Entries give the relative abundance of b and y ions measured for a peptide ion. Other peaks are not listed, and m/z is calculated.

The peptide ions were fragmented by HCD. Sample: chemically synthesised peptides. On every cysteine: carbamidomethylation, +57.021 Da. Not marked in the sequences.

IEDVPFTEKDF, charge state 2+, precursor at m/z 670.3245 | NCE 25
166.086 <30> (y1) | 243.134 <240> (b2) | 281.113 <20> (y2) | 358.161 <549> (b3)
409.208 <60> (y3) | 442.213 <50> (y7²⁺) | 457.229 <170> (b4) | 538.251 <30> (y4)
554.282 <10> (b5) | 587.785 <30> (b10²⁺) | 639.298 <60> (y5) | 786.367 <40> (y6)
883.420 <999> (y7) | 931.441 <10> (b8) | 982.488 <60> (y8) | 1097.515 <220> (y9)
1174.563 <30> (b10) | 1226.558 <70> (y10)

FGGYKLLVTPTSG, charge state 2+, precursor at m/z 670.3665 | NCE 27
163.071 <200> (y2) | 205.097 <40> (b2) | 262.119 <30> (b3) | 264.119 <80> (y3)
361.172 <999> (y4) | 425.182 <30> (b4) | 462.219 <360> (y5) | 490.284 <60> (b9²⁺)
538.811 <40> (b10²⁺) | 553.277 <40> (b5) | 561.288 <10> (y6) | 589.334 <40> (b11²⁺)
666.361 <100> (b6) | 779.445 <150> (b7) | 878.513 <400> (b8) | 915.551 <20> (y9)
979.561 <749> (b9) | 1135.636 <20> (y11) | 1177.662 <60> (b11)

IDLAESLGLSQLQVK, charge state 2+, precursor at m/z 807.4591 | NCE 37
147.113 <180> (y1) | 229.118 <999> (b2) | 246.181 <210> (y2) | 342.202 <519> (b3)
374.240 <250> (y3) | 413.239 <100> (b4) | 487.324 <370> (y4) | 542.282 <30> (b5)
615.382 <140> (y5) | 629.314 <40> (b6) | 702.414 <490> (y6) | 742.398 <10> (b7)
799.420 <20> (b8) | 815.499 <150> (y7) | 872.520 <719> (y8) | 985.604 <210> (y9)
1072.636 <330> (y10) | 1201.679 <160> (y11) | 1272.716 <110> (y12) | 1385.800 <10> (y13)
1500.827 <10> (y14)